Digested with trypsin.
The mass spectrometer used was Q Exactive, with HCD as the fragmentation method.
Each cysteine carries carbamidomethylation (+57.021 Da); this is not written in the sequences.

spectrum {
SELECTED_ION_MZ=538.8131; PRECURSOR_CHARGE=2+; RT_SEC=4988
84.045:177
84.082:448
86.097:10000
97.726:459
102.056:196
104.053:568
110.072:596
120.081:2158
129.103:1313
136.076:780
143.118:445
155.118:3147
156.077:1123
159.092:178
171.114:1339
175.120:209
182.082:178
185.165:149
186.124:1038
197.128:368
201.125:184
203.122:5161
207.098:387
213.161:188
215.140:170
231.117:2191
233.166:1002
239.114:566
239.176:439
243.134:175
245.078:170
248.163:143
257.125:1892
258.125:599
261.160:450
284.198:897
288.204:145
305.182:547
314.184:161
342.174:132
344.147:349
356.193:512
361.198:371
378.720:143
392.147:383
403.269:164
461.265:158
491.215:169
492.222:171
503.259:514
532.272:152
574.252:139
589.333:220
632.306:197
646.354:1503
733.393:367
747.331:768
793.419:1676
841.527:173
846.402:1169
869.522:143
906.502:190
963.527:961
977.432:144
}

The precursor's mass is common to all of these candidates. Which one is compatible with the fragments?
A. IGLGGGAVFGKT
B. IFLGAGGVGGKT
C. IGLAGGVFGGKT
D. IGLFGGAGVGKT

It's D: IGLFGGAGVGKT. Count of matched b and y ions: 7 for A, 6 for B, 7 for C and 10 for D.

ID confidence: high, 99%
What each peak is: 248.16 = y2, 305.18 = y3, 461.27 = y5, 589.33 = y7, 646.35 = y8, 793.42 = y9, 906.50 = y10, 963.53 = y11, 171.11 = b2, 284.20 = b3, 102.06 = y1-H2O, 143.12 = a2, 84.08 = immonium K-NH3, 86.10 = immonium L/I, 120.08 = immonium F